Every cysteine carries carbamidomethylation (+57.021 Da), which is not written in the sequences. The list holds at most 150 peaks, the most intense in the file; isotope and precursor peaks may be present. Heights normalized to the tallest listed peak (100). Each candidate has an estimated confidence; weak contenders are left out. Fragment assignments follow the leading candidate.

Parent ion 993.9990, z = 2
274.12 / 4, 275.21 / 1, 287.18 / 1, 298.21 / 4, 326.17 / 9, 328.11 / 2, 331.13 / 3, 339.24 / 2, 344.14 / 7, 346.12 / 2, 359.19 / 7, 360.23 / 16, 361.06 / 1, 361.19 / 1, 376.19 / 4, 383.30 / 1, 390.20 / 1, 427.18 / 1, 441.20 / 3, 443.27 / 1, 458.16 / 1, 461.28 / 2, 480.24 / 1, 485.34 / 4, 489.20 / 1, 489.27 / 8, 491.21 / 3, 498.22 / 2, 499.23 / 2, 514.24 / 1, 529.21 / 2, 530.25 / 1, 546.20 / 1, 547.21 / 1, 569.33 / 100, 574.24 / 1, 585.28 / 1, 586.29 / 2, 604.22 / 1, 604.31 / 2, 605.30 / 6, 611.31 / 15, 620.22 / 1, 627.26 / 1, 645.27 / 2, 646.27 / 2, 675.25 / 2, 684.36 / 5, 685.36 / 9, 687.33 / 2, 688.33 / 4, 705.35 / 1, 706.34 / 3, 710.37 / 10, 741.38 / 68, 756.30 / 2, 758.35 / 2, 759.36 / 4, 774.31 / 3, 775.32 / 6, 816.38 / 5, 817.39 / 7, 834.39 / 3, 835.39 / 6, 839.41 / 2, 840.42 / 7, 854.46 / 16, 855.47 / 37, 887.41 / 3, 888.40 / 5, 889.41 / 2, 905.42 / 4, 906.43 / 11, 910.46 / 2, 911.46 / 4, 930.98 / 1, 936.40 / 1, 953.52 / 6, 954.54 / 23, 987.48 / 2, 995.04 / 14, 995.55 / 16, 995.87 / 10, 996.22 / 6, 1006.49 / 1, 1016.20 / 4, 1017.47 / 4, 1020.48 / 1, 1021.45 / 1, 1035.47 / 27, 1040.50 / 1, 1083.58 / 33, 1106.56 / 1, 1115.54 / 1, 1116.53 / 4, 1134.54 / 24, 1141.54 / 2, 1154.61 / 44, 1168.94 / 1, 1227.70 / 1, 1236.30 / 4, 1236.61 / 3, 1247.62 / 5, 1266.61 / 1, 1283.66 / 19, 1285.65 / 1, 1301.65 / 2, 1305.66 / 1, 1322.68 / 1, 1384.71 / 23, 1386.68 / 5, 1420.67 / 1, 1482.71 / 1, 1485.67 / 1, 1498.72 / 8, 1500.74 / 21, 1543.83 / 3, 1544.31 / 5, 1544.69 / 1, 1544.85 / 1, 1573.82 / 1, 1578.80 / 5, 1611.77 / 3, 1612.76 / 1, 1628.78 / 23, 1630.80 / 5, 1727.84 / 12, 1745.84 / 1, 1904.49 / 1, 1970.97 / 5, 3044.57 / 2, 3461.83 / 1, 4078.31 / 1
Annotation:
y3 +DPK 359.19
y5 +PL 569.33
y6 +D 684.36
y7 +G 741.38
y8 +L 854.46
y9 +V 953.52
y14 1498.72
b3 +LFV 360.23
b4 +E 489.27
b5 +D 604.31
b6 +T 705.35
b7 +E 834.39
b8 +A 905.42
b15 1628.78
b5-H2O 586.29
b6-H2O 687.33
b7-H2O 816.38
b8-H2O 887.41
b10-H2O 1115.54
b12-H2O 1285.65
a4 461.28
int. DPL 326.17
int. EDT-H2O 328.11
int. VED 344.14
int. EDT 346.12
int. FVE 376.19
int. DPLD 441.20
int. FVED 491.21
Peptide call: LFVEDTEAEVLGDPLDPK [almost certain]
Modified residues: none
Calculated monoisotopic mass: 1985.9834 Da
Error: +0.0 ppm
Bonds covered: 12 of 17
From protein: Succinate-semialdehyde dehydrogenase (gabD, A0A060HQR8)
Neutral mass: 1985.983 Da
Stretches of unproven order: L1-V3, P14-L15, D16-K18

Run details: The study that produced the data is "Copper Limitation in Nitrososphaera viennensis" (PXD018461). The sample was prepared from Nitrososphaera viennensis EN76. Experimental condition: strain: EN76; material: cells; treatment: copper limitation (TETA chelator); time: 13 days; extract: TRIzol protein extract. Proteolysis was carried out with trypsin. Measured on Q Exactive Plus. Where isotope peaks gave a fragment's charge, it was converted to its singly charged m/z.